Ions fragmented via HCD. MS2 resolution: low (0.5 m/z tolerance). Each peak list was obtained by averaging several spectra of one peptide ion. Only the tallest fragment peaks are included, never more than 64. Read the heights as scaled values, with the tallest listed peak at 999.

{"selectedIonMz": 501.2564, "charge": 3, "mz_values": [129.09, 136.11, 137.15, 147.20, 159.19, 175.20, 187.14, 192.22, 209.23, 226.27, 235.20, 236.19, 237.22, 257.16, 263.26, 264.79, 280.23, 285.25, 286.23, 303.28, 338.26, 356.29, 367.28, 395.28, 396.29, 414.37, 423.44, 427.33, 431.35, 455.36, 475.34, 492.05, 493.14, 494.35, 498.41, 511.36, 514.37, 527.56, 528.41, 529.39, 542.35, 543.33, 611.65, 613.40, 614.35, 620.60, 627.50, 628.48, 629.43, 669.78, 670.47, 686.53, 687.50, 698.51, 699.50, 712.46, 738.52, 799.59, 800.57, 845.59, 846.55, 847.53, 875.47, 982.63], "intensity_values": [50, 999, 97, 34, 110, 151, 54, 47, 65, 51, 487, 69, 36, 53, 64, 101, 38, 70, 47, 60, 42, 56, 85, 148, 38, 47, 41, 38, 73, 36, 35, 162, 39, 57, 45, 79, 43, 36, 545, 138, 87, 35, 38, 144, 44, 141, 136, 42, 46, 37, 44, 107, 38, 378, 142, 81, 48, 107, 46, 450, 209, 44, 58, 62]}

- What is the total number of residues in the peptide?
  It contains 14 residues.

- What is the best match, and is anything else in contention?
  YVDAAHFAVPQGAR, confident

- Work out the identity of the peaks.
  {"imm(Y)": 136.11, "y1": 175.20, "a2": 235.20, "b2": 263.26, "y5++": 264.79, "y3-H2O": 285.25, "y3": 303.28, "y8++": 423.44, "y4": 431.35, "y9++": 492.05, "y5-NH3": 511.36, "y5": 528.41, "y5 isotope": 529.39, "y12++": 620.60, "y6": 627.50, "y6 isotope": 628.48, "y7": 698.51, "y7 isotope": 699.50, "y8": 845.59, "y8 isotope": 846.55, "b8": 875.47, "y9": 982.63}

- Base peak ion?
  The ion observed at m/z 136.11 is imm(Y). It represents the immonium ion of tyrosine.